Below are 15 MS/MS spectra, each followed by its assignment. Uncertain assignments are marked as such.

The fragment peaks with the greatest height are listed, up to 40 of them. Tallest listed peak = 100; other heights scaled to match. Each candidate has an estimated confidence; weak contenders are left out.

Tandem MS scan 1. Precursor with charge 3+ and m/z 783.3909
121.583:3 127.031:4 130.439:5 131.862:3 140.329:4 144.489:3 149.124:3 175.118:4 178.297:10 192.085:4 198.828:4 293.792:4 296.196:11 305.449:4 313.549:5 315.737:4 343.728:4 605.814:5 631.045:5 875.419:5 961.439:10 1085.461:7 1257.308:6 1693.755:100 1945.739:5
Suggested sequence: ISLLLDPGSFVESDMFVEH(+57.02)R (25%) or ISLLLDPGSFVESDM(+57.02)FVEHR (10%) or ISLLLDPGSFVESDMFVE(+57.02)HR (5%)
Assigned peaks for the leading candidate: 175.12: y1, 875.42: y6, 1693.76: y14, 961.44: y16^2+, 296.20: b3-H2O

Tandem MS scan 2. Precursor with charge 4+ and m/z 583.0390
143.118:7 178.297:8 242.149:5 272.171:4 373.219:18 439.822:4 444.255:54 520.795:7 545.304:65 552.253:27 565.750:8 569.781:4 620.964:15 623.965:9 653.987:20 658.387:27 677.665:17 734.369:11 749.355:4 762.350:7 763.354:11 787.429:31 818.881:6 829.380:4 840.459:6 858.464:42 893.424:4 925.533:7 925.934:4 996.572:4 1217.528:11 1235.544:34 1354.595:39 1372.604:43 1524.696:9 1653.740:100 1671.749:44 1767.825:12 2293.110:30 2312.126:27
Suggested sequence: EGLAVAEEALVDHVAELTATPR with a calcium ion in place of two protons (+37.947 Da) (unlocalised) (40%)
Assigned peaks: 272.17: y2, 373.22: y3, 444.26: y4, 545.30: y5, 658.39: y6, 787.43: y7, 858.46: y8, 1235.54: b12, 1372.60: b13, 1671.75: b16, 840.46: y8-H2O, 1217.53: b12-H2O, 1354.60: b13-H2O, 1524.70: b15-H2O, 1653.74: b16-H2O, 242.15: int GLA

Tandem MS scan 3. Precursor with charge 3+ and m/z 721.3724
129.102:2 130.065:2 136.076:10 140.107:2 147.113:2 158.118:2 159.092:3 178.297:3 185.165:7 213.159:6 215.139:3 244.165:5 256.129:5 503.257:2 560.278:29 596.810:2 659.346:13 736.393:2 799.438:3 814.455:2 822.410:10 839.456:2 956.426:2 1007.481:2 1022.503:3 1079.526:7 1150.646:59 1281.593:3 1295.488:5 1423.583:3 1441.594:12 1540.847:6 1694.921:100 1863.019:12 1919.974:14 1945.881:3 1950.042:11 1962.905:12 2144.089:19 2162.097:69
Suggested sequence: ELYERPPH(+57.02)LYAVANAAYK (15%) or ELYE(+57.02)RPPHLYAVANAAYK (10%) or (+57.02)-ELYERPPHLYAVANAAYK (10%)
Assigned peaks for the leading candidate: 147.11: y1, 736.39: y7, 1919.97: y16, 1079.53: b8, 596.81: b9^2+, 129.10: y1-H2O, 215.14: a2, 2162.10: precursor, 136.08: imm(Y)

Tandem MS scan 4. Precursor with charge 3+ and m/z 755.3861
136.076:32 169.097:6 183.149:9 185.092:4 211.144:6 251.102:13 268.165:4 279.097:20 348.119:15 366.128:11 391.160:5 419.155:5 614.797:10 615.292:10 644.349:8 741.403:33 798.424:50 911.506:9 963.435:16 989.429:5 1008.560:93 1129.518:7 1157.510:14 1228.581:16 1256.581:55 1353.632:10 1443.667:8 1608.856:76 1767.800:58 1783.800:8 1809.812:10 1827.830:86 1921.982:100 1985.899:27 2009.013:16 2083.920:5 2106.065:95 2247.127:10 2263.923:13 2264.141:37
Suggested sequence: ASPSPTDPVVPAVPIGPPPAGFR, carrying a potassium ion in place of a proton (+37.956 Da) at an undetermined site (40%)
Assigned peaks: 644.35: y6, 741.40: y7, 798.42: y8, 911.51: y9, 1008.56: y10, 1921.98: y19, 2009.01: y20, 2106.07: y21, 989.43: b10, 1157.51: b12, 1256.58: b13, 1353.63: b14, 1129.52: a12, 2264.14: precursor, 169.10: int PA, 183.15: int PI-CO, 185.09: int SP, 211.14: int PI, 268.17: int VPA

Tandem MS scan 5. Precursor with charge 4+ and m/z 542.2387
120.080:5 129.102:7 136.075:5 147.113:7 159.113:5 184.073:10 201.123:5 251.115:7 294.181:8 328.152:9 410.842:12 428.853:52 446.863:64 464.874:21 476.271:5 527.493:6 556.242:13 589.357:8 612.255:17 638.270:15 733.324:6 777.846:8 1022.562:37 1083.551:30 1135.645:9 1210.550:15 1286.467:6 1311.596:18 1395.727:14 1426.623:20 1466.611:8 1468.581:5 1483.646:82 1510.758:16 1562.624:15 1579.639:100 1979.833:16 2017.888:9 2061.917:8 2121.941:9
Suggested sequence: SVHC(+57.02)QAGDTVGEGDLLVELE, carrying a calcium ion in place of two protons (+37.947 Da) at an undetermined site (40%)
Assigned peaks: 1210.55: y11, 1311.60: y12, 1426.62: y13, 1483.65: y14, 1979.83: y18, 612.26: b5, 159.11: a2

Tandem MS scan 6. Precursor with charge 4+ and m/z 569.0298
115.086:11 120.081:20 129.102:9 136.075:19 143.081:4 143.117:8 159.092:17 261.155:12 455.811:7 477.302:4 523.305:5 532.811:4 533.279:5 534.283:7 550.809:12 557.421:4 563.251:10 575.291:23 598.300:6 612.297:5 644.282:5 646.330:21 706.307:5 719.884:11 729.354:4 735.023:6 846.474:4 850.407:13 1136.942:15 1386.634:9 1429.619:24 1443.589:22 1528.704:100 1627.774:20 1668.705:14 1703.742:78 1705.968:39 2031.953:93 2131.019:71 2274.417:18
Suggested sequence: AAVSALLEQHGLQGDVAFGHSK with a calcium ion in place of two protons (+37.947 Da) (unlocalised) (40%)
Assigned peaks: 575.29: y5, 646.33: y6, 2031.95: y19, 2131.02: y20, 143.08: b2, 1528.70: b15, 1627.77: b16, 129.10: y1-H2O, 115.09: a2, 120.08: imm(F)

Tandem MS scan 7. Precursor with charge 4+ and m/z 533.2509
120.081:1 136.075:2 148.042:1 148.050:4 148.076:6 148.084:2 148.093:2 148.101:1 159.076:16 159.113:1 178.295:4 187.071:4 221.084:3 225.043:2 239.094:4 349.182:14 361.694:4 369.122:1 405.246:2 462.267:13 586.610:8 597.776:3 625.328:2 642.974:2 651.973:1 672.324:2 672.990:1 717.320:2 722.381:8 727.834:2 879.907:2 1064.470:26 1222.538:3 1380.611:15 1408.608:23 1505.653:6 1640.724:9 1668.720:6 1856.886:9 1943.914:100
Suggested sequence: DASVAEAWLLGQEPYLSSR and a calcium ion in place of two protons (+37.947 Da), position not fixed by the fragments (40%)
Assigned peaks: 349.18: y3, 462.27: y4, 625.33: y5, 722.38: y6, 361.69: y6^2+, 1856.89: y16, 1943.91: y17, 187.07: b2, 1408.61: b13, 1505.65: b14, 1668.72: b15, 159.08: a2, 1380.61: a13, 1640.72: a15, 136.08: imm(Y)

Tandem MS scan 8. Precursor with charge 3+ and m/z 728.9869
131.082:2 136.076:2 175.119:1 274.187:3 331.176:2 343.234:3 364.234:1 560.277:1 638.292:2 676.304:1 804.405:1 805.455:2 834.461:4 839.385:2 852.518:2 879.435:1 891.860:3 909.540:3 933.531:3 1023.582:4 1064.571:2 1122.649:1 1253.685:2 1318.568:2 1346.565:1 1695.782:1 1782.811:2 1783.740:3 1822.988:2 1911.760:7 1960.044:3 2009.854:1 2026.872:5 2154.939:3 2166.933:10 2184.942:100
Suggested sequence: SADESGQALLAAGHYASDEVR + a calcium ion in place of two protons (+37.947 Da) (site open) (40%)
Assigned peaks: 175.12: y1, 274.19: y2, 1695.78: y16, 1782.81: y17, 2026.87: y19, 891.86: b18^2+, 1911.76: b19, 839.39: y16-H2O^2+, 2009.85: y19-NH3, 131.08: a2, 2184.94: precursor, 136.08: imm(Y)

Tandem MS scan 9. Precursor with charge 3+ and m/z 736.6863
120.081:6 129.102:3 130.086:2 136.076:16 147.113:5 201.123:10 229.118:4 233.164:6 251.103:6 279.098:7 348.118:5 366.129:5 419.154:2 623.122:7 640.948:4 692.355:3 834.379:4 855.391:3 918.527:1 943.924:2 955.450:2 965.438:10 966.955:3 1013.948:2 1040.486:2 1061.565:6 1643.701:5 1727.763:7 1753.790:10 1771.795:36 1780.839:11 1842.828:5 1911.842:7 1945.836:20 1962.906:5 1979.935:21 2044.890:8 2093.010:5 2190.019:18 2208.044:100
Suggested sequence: DLAQINDLQAQLEEANKEK plus a calcium ion in place of two protons (+37.947 Da), site not determined (40%)
Assigned peaks: 147.11: y1, 834.38: y14^2+, 1780.84: y15, 1979.94: y17, 2093.01: y18, 229.12: b2, 966.96: b17^2+, 129.10: y1-H2O, 130.09: y1-NH3, 692.36: y12-NH3^2+, 1962.91: y17-NH3, 2044.89: b18-NH3, 201.12: a2, 2208.04: precursor

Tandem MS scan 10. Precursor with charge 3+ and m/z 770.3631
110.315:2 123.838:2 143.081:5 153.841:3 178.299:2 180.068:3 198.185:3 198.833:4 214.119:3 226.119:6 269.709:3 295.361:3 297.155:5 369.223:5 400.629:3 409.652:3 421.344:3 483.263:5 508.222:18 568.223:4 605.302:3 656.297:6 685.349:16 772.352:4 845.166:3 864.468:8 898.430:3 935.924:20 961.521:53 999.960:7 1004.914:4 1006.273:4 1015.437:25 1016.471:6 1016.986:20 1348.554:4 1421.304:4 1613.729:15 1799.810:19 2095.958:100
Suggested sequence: AAAPQAWAGPM(+15.99)EEPPQAQAPPR, carrying a sodium ion in place of a proton (+21.982 Da) at an undetermined site (40%)
Assigned peaks: 369.22: y3, 864.47: y8, 961.52: y9, 1613.73: y15, 1799.81: y16, 935.92: y17^2+, 999.96: y18^2+, 2095.96: y19, 143.08: b2, 214.12: b3, 1348.55: b13, 226.12: int PQ, 297.16: int APQ

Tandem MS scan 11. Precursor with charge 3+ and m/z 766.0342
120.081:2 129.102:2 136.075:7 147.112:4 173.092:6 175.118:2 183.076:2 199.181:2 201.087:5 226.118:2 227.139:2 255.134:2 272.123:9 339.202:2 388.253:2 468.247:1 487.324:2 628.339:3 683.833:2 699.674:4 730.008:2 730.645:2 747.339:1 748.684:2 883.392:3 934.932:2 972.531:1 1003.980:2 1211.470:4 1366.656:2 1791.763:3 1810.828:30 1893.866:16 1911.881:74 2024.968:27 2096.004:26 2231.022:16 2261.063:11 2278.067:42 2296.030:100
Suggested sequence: EAALTSEEVGADLEQVEVLQK and a calcium ion in place of two protons (+37.947 Da), position not fixed by the fragments (90%)
Assigned peaks: 147.11: y1, 388.25: y3, 487.32: y4, 972.53: y8, 1366.66: y12, 683.83: y12^2+, 1810.83: y16, 1911.88: y17, 2024.97: y18, 2096.00: y19, 201.09: b2, 272.12: b3, 1211.47: b12, 129.10: y1-H2O, 1893.87: y17-H2O, 1003.98: y18-H2O^2+, 183.08: b2-H2O, 468.25: b5-H2O, 1791.76: b17-H2O, 173.09: a2

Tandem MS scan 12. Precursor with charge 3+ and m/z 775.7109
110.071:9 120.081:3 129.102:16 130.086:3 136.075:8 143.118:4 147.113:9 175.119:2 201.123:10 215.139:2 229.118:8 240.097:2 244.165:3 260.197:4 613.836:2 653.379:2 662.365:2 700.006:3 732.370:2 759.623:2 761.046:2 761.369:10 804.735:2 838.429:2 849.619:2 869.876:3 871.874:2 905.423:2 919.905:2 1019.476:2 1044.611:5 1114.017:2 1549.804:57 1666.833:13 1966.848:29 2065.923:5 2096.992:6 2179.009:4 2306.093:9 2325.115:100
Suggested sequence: VEEQEPELTSTPNFVVEVIK with a calcium ion in place of two protons (+37.947 Da); the site is not settled (40%)
Assigned peaks: 147.11: y1, 260.20: y2, 1044.61: y9, 2096.99: y18, 229.12: b2, 1966.85: b17, 2065.92: b18, 2179.01: b19, 129.10: y1-H2O, 130.09: y1-NH3, 201.12: a2, 2325.12: precursor, 120.08: imm(F)

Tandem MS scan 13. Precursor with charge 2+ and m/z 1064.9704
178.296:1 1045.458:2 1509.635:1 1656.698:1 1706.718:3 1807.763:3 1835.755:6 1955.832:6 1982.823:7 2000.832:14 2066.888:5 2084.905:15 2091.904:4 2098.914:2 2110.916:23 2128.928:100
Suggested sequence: ATSNVFAMFDQSQIQEFK plus a calcium ion in place of two protons (+37.947 Da), site not determined (40%)
Assigned peaks: 1509.64: y12, 1656.70: y13, 1706.72: b15, 1835.76: b16, 1982.82: b17, 1807.76: a16, 2128.93: precursor

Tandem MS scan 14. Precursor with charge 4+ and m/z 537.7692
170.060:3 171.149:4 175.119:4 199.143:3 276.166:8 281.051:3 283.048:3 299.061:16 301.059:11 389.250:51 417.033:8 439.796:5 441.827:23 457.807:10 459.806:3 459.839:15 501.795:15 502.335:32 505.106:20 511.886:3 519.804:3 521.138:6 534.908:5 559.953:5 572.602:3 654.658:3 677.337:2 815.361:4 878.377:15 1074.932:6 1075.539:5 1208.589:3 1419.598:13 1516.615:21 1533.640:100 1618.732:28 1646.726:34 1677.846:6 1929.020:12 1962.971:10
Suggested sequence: WFHPNITGVEAENLLLTR with a calcium ion in place of two protons (+37.947 Da); the site is not settled (90%)
Assigned peaks: 175.12: y1, 276.17: y2, 389.25: y3, 502.34: y4, 677.34: y12^2+, 1677.85: y15, 654.66: y17^3+, 1419.60: b12, 1533.64: b13, 1646.73: b14, 1516.62: b13-NH3, 1618.73: a14

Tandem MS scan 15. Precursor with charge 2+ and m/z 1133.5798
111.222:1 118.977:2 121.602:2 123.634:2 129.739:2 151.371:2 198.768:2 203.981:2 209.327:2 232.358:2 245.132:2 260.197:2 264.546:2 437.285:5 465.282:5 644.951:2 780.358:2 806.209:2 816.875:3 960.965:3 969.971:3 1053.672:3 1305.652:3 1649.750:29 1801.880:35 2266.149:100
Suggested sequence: IITHPN(-17.03)FNGNTLDNDIMLIK (10%) or IITHPNFN(-17.03)GNTLDNDIMLIK (10%) or IITHPNFNGN(-17.03)TLDNDIMLIK (10%)
Assigned peaks for the leading candidate: 260.20: y2, 1801.88: y16, 969.97: y17^2+, 465.28: b4, 1305.65: b12, 1649.75: b15, 960.97: y17-H2O^2+, 816.88: b15-NH3^2+, 437.29: a4, 2266.15: precursor

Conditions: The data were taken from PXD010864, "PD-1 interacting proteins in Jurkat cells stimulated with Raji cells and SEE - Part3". The biological material was derived from Homo sapiens. For digestion, trypsin was used. Acquisition instrument: Orbitrap Fusion Lumos. The peak lists were processed by MaxQuant, which moves fragments of known charge to their 1+ m/z.